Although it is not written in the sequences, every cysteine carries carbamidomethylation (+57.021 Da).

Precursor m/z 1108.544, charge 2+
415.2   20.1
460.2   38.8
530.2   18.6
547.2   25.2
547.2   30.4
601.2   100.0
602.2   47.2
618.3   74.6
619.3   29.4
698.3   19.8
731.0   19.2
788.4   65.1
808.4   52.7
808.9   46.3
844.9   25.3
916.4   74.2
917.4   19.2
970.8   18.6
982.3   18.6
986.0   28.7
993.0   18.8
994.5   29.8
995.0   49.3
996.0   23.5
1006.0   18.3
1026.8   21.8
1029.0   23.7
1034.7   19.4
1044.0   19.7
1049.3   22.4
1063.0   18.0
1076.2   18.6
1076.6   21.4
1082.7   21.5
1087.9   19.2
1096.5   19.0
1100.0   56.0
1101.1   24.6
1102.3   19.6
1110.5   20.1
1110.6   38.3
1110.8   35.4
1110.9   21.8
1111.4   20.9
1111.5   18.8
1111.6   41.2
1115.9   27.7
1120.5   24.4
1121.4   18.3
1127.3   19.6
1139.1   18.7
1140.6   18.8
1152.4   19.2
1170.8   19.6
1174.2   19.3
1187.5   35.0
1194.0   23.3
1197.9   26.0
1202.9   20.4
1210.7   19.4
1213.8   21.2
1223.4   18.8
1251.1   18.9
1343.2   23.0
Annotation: {"y4": 460.2, "y5": 547.2, "y6": 618.3, "y8": 788.4, "y9": 916.4, "y15^2+": 808.4, "y18^2+": 995.0, "b3": 415.2, "b4": 530.2, "b5": 601.2, "b6": 698.3, "b10": 1187.5, "b5 M+1": 602.2, "y6 M+1": 619.3, "y9 M+1": 917.4}
Possible identities:
- DIWDAPVQDFIQGLASGNNR, 99%
Modifications: none
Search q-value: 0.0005

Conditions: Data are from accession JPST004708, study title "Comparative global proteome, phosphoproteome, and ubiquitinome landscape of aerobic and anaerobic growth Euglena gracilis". Species of origin: Euglena gracilis. Recorded for this sample: strain: NIES-48; material: cells; treatment: anaerobic (sealed, dark, no shaking, 2 days); medium: nitrogen-free modified Cramer-Myers medium pH 3.5; extract: K-epsilon-GG ubiquitin remnant peptide enrichment; method: timsTOF HT, 60 min gradient, DDA. The proteins had been digested by trypsin. Fragments were measured at unit resolution, so match them within 0.5 m/z.